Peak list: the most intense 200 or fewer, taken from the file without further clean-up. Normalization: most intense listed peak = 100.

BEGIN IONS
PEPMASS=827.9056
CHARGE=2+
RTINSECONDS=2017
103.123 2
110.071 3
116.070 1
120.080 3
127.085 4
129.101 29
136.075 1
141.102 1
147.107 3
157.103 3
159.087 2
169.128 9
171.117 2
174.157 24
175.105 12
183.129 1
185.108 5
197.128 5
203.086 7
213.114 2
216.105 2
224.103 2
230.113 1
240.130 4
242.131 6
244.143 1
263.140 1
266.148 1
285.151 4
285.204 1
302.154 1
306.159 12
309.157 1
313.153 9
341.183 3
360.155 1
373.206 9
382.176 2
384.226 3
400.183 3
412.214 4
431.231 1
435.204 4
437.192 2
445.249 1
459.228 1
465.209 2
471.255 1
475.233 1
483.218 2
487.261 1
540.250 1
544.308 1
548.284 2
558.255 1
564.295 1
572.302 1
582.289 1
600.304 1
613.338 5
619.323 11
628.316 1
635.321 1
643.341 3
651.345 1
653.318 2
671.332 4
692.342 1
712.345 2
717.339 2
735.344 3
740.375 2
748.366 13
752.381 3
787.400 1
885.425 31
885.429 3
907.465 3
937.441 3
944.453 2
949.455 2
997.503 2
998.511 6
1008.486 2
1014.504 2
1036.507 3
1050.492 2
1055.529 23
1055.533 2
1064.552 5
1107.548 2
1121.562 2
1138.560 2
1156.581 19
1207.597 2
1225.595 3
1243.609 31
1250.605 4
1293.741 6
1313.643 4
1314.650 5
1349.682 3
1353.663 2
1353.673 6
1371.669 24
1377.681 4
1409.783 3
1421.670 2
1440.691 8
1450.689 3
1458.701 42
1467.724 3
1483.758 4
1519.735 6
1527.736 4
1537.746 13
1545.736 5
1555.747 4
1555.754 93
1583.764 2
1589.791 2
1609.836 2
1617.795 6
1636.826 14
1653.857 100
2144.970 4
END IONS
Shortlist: {"VPSGASTGIHEALEMR": 0.90}
Modifications: none
Calculated mass: 1653.8145 Da
Precursor mass error: -10.8 ppm
Matched intensity: 49%
Cleavages seen: 14 of 15
Measured neutral mass: 1653.797 Da
Interpreted peaks:
- imm. H, 110.071
- b2, 197.128
- b3-H2O, 266.148
- y2, 306.159
- int. PSGA, 313.153
- b4, 341.183
- a5, 384.226
- int. PSGAS, 400.183
- b5, 412.214
- y3, 435.204
- y4, 548.284
- a7, 572.302
- b7-H2O, 582.289
- b7, 600.304
- y5, 619.323
- y6, 748.366
- y7, 885.425
- b10, 907.465
- y8, 998.511
- b11, 1036.507
- y9, 1055.529
- b12, 1107.548
- y10-H2O, 1138.560
- y10, 1156.581
- y11-H2O, 1225.595
- y11, 1243.609
- y12, 1314.650
- b14, 1349.682
- y13-H2O, 1353.663
- y13, 1371.669
- y14-H2O, 1440.691
- y14, 1458.701
- y15-H2O, 1537.746
- y15, 1555.754

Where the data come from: The proteins were cleaved with trypsin.